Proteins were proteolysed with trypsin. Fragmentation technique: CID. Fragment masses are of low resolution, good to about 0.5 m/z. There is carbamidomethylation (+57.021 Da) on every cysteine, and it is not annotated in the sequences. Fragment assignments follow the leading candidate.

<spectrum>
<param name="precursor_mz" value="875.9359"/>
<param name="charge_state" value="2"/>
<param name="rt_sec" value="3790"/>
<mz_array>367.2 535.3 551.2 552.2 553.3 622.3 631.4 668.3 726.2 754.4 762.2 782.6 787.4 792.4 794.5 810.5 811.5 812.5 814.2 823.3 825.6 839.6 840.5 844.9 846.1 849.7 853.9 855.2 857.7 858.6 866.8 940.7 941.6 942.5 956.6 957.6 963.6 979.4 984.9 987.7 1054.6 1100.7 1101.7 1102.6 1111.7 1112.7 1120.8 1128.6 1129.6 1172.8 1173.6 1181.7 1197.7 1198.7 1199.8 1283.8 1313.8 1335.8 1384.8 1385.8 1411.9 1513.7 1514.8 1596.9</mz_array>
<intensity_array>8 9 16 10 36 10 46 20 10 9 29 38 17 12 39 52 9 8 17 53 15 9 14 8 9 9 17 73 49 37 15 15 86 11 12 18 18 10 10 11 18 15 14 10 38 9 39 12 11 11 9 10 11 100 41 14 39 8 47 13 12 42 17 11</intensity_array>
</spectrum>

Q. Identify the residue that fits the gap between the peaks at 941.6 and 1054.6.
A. The two peaks differ by 113.0; this matches leucine or isoleucine (L/I), residue mass 113.1.

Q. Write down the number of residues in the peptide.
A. It contains 15 residues.

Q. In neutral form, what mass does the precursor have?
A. The m/z less the proton mass (1.00728), all multiplied by 2, is 1749.857 Da.

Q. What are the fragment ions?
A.
| m/z | ion |
|---|---|
| 631.4 | y5 |
| 794.5 | y6 |
| 941.6 | y7 |
| 1054.6 | y8 |
| 1111.7 | y9 |
| 1198.7 | y10 |
| 1313.8 | y11 |
| 1384.8 | y12 |
| 1513.7 | y13 |
| 825.6 | y14²⁺ |
| 367.2 | b3 |
| 553.3 | b5 |
| 810.5 | b8 |
| 957.6 | b9 |
| 1120.8 | b10 |
| 1283.8 | b11 |
| 1596.9 | b14 |
| 1181.7 | y10-NH3 |
| 535.3 | b5-H2O |
| 622.3 | b6-H2O |
| 792.4 | b8-H2O |
| 811.5 | b8+i |
| 942.5 | y7+i |
| 1112.7 | y9+i |
| 1199.8 | y10+i |
| 1385.8 | y12+i |
| 1514.8 | y13+i |

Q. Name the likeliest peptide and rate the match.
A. TK[Label:13C(6)15N(2)]EADSGIFYYQNAK[Label:13C(6)15N(2)] (confidence 99%)

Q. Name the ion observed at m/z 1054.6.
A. The annotation at m/z 1054.6 is y8, which stands for the last 8 residues (IFYYQNAK), charge 1+.